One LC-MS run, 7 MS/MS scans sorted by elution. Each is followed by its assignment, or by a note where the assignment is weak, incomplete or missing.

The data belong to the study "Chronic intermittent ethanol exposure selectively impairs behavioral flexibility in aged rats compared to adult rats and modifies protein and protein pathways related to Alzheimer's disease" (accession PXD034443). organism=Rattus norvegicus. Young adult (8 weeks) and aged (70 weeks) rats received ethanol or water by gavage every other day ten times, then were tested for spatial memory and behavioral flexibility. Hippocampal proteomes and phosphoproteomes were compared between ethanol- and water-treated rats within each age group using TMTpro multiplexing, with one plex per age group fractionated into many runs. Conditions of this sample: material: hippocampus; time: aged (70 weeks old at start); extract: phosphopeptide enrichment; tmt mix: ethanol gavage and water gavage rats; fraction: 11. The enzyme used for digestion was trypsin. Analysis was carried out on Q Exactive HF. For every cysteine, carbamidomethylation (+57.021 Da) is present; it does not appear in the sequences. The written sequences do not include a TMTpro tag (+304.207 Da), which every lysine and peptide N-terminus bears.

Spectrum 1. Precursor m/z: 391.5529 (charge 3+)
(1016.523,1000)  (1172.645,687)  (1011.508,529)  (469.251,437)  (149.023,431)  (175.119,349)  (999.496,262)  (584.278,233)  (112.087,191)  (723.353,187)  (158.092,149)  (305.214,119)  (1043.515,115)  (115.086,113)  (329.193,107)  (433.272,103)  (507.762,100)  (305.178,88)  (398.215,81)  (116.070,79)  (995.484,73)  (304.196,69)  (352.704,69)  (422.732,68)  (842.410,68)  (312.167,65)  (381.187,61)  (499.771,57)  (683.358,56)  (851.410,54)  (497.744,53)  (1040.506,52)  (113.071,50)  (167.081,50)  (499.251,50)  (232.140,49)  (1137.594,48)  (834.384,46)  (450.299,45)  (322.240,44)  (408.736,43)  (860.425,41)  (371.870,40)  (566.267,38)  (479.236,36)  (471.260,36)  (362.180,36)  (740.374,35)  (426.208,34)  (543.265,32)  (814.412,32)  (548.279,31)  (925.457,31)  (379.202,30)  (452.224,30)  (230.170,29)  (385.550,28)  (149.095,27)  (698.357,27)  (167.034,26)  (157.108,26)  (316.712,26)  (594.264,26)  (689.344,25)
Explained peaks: 175.119 (y1 +R), 232.140 (y2 +G), 329.193 (y3 +P), 398.215 (y4 +S[Dehydrated]), 469.251 (y5 +A), 584.278 (y6 +D), 740.374 (y7 +R), 433.272 (b1 +Q), 352.704 (b3++ +RD), 422.732 (b5++ +AS[Dehydrated]), 471.260 (b6++ +P), 499.771 (b7++ +G), 157.108 (y1-H2O), 158.092 (y1-NH3), 312.167 (y3-NH3), 381.187 (y4-NH3), 452.224 (y5-NH3), 566.267 (y6-H2O), 723.353 (y7-NH3), 362.180 (y7-NH3++), 385.550 (precursor-H2O+++), 1172.645 (precursor), 112.087 (R-NH3 immonium), 305.214 (whole tag)
Hits:
1. QRDAS[Dehydrated]PGR	fairly high
Elemental formula: C42[13C]7H82N16[15N]2O15; Explained intensity: 45%; Backbone bonds with an ion: 7 of 7; Protein match: Synapsin-1 (Syn1, P09951); Protein's organism: Rattus norvegicus; Residues the ladder does not order: none

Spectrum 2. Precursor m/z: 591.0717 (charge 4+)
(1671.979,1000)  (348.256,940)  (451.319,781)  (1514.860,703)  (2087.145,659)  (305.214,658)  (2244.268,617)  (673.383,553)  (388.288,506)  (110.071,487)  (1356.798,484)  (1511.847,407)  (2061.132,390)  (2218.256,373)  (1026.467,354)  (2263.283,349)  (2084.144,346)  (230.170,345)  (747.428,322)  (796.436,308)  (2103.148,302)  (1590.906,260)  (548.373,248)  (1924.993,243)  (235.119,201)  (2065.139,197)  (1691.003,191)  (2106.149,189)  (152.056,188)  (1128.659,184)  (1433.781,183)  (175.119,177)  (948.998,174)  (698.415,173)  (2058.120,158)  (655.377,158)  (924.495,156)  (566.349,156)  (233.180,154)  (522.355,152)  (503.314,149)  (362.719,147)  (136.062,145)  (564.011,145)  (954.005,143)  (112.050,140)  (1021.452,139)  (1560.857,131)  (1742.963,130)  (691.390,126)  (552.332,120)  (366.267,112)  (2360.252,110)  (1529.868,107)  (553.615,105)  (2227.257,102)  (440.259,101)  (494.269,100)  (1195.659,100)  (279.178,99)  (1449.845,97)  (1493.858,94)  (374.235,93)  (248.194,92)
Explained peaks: 451.319 (y1 +K), 566.349 (y2 +D), 796.436 (y4 +TE), 924.495 (y5 +Q), 1356.798 (y6 +K), 1493.858 (y7 +H), 747.428 (y7++), 1590.906 (y8 +P), 503.314 (b2 +PT), 673.383 (b4-H3PO4), 110.071 (H immonium), 305.214 (whole tag)
Hits:
1. PTTS[Phospho]PHKQTEDK	medium
2. PTT[Phospho]SPHKQTEDK	very low
Same sequence; the site is what is uncertain.
Protein match: Gephyrin (Gphn, Q03555); Protein's organism: Rattus norvegicus

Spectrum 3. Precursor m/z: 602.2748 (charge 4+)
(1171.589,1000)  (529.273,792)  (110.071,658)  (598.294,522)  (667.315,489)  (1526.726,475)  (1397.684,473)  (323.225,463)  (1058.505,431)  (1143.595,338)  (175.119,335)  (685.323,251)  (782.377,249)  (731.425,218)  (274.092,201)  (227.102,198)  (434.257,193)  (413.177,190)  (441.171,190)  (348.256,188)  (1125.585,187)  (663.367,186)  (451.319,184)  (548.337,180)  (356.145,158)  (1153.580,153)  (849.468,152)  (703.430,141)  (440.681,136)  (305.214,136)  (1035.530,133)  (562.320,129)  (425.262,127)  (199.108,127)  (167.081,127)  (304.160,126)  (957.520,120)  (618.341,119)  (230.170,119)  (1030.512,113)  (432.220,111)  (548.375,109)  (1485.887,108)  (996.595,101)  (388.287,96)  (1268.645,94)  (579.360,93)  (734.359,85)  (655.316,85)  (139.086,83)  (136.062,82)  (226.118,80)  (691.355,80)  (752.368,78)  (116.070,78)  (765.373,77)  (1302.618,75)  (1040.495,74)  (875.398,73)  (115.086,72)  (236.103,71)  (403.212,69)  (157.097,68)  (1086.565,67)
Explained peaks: 175.119 (y1 +R), 304.160 (y2 +E), 432.220 (y3 +Q), 529.273 (y4 +P), 440.681 (y7++ +PSS[Phospho]), 1058.505 (b7), 1171.589 (b8 +L), 1268.645 (b9 +P), 1397.684 (b10 +E), 1526.726 (b11 +E), 598.294 (y5-H3PO4), 685.323 (y6-H3PO4), 782.377 (y7-H3PO4), 1040.495 (b7-H2O), 1153.580 (b8-H2O), 1030.512 (a7), 1143.595 (a8), 199.108 (int PE-CO), 226.118 (int PQ), 227.102 (int PE), 356.145 (int PEE), 110.071 (H immonium), 305.214 (whole tag)
Hits:
1. TSDHPSELPEEPSS[Phospho]PQER	fairly high
Elemental formula: C91[13C]7H154N25[15N]2O41P; Explained intensity: 55%; Backbone bonds with an ion: 9 of 17; Protein match: Microtubule-associated protein 2 (Map2, P15146); Protein's organism: Rattus norvegicus; Termini: one end was not made by the enzyme; Residues the ladder does not order: T1-E7, P12-S14

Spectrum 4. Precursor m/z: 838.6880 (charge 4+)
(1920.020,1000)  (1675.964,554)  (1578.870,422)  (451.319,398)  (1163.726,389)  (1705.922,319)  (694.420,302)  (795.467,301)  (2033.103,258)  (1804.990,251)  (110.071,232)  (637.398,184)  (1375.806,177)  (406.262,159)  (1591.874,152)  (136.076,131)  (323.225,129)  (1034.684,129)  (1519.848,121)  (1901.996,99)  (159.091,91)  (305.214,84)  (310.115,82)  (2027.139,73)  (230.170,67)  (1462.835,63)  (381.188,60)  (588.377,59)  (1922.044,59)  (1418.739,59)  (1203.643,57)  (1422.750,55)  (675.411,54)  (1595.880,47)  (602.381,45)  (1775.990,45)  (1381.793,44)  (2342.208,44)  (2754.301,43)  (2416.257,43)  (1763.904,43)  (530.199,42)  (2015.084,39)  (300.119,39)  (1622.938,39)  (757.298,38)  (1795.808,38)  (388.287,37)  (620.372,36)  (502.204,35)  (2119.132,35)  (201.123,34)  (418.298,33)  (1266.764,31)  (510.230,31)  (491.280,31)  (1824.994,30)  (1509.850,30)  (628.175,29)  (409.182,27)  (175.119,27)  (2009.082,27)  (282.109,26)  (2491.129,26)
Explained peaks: 451.319 (y1 +K), 637.398 (y2 +W), 694.420 (y3 +G), 795.467 (y4 +T), 406.262 (b1 +T), 602.381 (b3 +PV), 1034.684 (b4 +K), 1163.726 (b5 +E), 1375.806 (b7 +PN[Deamidated]), 1462.835 (b8 +S), 1591.874 (b9 +E), 1705.922 (b10 +N), 1804.990 (b11 +V), 1920.020 (b12 +D), 2033.103 (b13 +I), 620.372 (y2-NH3), 1901.996 (b12-H2O), 2015.084 (b13-H2O), 201.123 (int IS), 282.109 (int PN[Deamidated]S-H2O), 300.119 (int PN[Deamidated]S), 159.091 (W immonium), 305.214 (whole tag)
Hits:
1. TPVKEPN[Deamidated]SENVDISS[Phospho]GGGVTGWK	fairly high
Elemental formula: C125[13C]21H235N30[15N]6O50P; Explained intensity: 60%; Backbone bonds with an ion: 15 of 22; Residues the ladder does not order: P2-V3, P6-N7, S14-V19

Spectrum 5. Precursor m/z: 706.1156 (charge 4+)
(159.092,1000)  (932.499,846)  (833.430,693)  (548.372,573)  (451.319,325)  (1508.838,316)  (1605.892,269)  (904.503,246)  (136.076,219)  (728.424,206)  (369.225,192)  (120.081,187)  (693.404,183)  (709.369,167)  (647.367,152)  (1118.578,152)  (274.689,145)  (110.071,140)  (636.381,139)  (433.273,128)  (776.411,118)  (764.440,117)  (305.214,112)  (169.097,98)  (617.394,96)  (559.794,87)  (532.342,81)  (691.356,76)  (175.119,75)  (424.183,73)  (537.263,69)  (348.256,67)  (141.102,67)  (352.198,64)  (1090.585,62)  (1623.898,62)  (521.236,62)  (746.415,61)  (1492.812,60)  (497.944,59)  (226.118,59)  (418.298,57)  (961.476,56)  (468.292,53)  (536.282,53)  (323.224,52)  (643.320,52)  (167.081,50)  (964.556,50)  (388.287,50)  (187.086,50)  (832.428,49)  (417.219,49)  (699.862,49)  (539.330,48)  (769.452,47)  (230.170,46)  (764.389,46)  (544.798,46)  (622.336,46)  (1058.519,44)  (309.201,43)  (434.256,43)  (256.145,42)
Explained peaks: 451.319 (y1 +K), 548.372 (y2 +P), 274.689 (y2++), 433.273 (b1 +Q), 532.342 (b2 +V), 647.367 (b3 +D), 776.411 (b4 +E), 833.430 (b5 +G), 932.499 (b6 +V), 1118.578 (b7 +W), 617.394 (y3-H3PO4), 309.201 (y3-H3PO4++), 1508.838 (y11-H3PO4), 1605.892 (y12-H3PO4), 904.503 (a6), 1090.585 (a7), 536.282 (int PPNNL), 159.092 (W immonium), 305.214 (whole tag)
Hits:
1. QVDEGVWPPPNNLLN[Deamidated]QS[Phospho]PK	very low
2. QVDEGVWPPPNN[Deamidated]LLNQS[Phospho]PK	very low
3. QVDEGVWPPPN[Deamidated]NLLNQS[Phospho]PK	very low
4. QVDEGVWPPPNNLLNQ[Deamidated]S[Phospho]PK	very low
Protein match: SRC kinase signaling inhibitor 1 (Srcin1, Q9QXY2); Protein's organism: Rattus norvegicus

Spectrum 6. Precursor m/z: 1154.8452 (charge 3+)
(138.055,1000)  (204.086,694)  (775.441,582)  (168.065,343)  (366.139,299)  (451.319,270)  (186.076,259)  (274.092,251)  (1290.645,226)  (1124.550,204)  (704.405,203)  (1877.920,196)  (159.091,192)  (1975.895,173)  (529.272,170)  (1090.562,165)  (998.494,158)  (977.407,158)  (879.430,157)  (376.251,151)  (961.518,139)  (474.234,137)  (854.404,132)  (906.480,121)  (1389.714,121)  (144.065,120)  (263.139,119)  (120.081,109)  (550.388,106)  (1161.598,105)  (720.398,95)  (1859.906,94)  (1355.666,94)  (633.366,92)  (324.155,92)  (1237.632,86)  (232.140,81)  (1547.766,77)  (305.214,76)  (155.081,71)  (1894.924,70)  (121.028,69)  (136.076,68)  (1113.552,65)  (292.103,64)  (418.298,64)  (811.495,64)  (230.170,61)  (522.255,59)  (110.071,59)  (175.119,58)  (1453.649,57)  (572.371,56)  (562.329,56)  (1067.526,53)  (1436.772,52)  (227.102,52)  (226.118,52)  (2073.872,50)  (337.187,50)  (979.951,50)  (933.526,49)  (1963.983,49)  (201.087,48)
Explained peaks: 263.139 (y2 +PF), 474.234 (y5 +PGG), 854.404 (y9), 1067.526 (y11 +GR), 1124.550 (y12 +G), 1237.632 (y13 +L), 376.251 (b1 +A), 720.398 (b4 +TGW), 906.480 (b5 +W), 120.081 (F immonium), 159.091 (W immonium), 305.214 (whole tag)
Hits:
1. ATGWWS[Phospho]SDDNLDSDSGFLGGRPPGEPGGPF	low
2. ATGWWSS[Phospho]DDNLDSDSGFLGGRPPGEPGGPF	very low
Same sequence; the site is what is uncertain.
Protein match: Disks large-associated protein 3 (Dlgap3, P97838); Protein's organism: Rattus norvegicus

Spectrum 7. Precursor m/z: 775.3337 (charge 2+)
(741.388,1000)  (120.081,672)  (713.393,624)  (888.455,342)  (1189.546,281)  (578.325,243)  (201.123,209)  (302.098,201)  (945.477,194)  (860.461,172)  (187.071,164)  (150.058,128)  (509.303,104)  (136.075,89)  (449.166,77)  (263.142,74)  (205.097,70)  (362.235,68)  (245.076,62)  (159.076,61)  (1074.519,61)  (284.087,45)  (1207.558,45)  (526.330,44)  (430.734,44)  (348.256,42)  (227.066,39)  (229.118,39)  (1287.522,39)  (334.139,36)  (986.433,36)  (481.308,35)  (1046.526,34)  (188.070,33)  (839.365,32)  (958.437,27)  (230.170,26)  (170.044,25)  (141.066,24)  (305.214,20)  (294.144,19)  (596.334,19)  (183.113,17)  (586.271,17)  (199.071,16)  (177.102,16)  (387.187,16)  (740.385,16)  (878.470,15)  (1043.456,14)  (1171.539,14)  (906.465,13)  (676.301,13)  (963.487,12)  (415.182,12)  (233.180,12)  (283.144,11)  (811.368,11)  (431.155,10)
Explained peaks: 150.058 (y1 +M), 263.142 (y2 +L), 362.235 (b1 +G), 509.303 (b2 +F), 676.301 (b3 +S[Phospho]), 839.365 (b4 +Y), 986.433 (b5 +F), 1043.456 (b6 +G), 1287.522 (b8 +ED), 578.325 (b3-H3PO4), 741.388 (b4-H3PO4), 888.455 (b5-H3PO4), 945.477 (b6-H3PO4), 1074.519 (b7-H3PO4), 1189.546 (b8-H3PO4), 481.308 (a2), 811.368 (a4), 958.437 (a5), 159.076 (int GE-CO), 177.102 (int FG-CO), 187.071 (int GE), 201.123 (int DL-CO), 205.097 (int FG), 227.066 (int ED-H2O), 229.118 (int DL), 245.076 (int ED), 284.087 (int GED-H2O), 302.098 (int GED), 334.139 (int FGE), 415.182 (int GEDL), 449.166 (int FGED), 120.081 (F immonium), 136.075 (Y immonium), 305.214 (whole tag)
Hits:
1. GFS[Phospho]YFGEDLM	high
Elemental formula: C62[13C]7H98N11[15N]2O23PS; Explained intensity: 77%; Backbone bonds with an ion: 8 of 9; Protein match: Protein kinase C epsilon type (Prkce, P09216); Protein's organism: Rattus norvegicus; Termini: one end was not made by the enzyme; Residues the ladder does not order: E7-D8